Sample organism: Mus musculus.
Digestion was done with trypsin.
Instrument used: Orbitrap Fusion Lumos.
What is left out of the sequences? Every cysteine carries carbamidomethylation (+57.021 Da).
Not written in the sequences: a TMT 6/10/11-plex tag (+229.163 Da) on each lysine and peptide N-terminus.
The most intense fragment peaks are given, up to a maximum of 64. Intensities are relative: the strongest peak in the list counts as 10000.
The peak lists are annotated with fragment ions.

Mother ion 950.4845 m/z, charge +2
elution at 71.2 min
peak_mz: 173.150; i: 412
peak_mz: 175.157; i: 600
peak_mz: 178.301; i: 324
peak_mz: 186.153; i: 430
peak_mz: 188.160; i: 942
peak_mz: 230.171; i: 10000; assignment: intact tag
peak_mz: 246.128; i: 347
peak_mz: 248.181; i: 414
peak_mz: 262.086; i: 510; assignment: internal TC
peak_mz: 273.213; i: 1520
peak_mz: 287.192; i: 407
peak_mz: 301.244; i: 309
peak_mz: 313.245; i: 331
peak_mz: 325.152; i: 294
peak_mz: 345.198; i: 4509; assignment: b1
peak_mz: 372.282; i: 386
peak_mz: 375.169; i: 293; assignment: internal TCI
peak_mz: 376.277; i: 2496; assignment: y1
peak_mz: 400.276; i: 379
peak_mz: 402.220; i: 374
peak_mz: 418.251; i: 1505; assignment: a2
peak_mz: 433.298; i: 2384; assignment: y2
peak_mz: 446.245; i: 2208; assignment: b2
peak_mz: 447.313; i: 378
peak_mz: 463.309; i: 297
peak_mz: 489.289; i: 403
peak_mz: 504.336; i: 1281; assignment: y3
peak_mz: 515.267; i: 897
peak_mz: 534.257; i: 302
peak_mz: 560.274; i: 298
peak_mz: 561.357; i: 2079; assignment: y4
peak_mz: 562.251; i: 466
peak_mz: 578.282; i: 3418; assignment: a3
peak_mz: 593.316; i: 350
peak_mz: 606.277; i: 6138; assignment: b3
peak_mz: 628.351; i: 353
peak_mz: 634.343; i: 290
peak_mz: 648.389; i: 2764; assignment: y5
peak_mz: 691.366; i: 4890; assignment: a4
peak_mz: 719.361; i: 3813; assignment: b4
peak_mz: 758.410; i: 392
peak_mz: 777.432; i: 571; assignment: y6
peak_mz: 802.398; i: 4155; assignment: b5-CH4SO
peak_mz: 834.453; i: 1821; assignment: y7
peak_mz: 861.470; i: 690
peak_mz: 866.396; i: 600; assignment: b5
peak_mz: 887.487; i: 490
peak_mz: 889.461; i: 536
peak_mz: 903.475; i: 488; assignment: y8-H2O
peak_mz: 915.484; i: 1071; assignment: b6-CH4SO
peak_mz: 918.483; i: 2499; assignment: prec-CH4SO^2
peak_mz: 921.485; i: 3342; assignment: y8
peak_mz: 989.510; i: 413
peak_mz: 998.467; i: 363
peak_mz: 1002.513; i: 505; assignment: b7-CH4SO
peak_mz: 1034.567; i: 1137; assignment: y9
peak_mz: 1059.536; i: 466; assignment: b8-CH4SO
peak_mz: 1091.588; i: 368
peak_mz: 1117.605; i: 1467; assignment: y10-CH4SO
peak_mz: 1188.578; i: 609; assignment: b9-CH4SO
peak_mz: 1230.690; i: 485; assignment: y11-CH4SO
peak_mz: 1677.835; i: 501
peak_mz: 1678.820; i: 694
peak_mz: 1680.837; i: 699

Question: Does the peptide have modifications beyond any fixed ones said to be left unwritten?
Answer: Yes, it bears oxidation on M5.

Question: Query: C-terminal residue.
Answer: Lysine, K.

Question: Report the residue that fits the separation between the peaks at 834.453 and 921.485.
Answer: Observed difference: 87.032. Matching residue: serine (S). Residue mass: 87.032.

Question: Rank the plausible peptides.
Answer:
* DTCIM[Oxidation]ISGESGAGK, 0.99

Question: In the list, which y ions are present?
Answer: y1, y2, y3, y4, y5, y6, y7, y8 and y9.